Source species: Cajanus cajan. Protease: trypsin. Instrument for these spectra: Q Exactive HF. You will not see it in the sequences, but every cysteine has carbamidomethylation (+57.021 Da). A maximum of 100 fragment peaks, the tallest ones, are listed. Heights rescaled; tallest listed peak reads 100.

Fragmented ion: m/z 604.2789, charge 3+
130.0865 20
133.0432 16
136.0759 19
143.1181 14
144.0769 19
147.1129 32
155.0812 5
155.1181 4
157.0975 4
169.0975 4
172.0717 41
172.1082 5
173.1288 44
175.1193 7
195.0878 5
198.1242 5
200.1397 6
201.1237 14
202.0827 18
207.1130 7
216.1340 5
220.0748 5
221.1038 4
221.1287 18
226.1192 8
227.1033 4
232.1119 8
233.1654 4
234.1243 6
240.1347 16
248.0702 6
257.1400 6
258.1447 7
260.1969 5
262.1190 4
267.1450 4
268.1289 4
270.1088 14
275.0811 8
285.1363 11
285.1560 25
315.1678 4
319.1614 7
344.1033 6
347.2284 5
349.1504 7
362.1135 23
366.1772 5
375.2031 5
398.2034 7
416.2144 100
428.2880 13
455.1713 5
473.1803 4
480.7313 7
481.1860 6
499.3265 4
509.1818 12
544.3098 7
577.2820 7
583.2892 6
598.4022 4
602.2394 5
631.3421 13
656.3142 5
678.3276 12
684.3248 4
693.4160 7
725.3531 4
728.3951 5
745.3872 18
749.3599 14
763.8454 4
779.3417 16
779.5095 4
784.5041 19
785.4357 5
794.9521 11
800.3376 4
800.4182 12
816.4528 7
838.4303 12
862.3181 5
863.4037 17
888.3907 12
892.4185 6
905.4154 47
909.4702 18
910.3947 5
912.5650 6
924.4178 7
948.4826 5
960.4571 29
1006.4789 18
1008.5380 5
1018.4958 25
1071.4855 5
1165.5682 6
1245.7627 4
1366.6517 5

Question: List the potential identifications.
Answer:
  NGICSNFLCNSKPGDK: near certain, 99%

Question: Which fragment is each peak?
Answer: {"y1-NH3": 130.0865, "C(cam) immonium": 133.0432, "a2": 144.0769, "y1": 147.1129, "b2": 172.0717, "b3-H2O": 267.1450, "b3-NH3": 268.1289, "int. PGD": 270.1088, "b3": 285.1560, "y3": 319.1614, "int. CSN-H2O": 344.1033, "int. SNF": 349.1504, "int. CSN": 362.1135, "int. NFL": 375.2031, "y4-H2O": 398.2034, "y4": 416.2144, "int. CSNF": 509.1818, "y5": 544.3098, "y10^2": 583.2892, "y6": 631.3421, "y7": 745.3872, "y13^2": 763.8454, "y8": 905.4154, "y9": 1018.4958, "y10": 1165.5682, "y12": 1366.6517}
Probable second peptide in the scan: TFPNATECLR [z=2] - y1 175.1193, y5 678.3276, y6 749.3599, y7 863.4037, y8 960.4571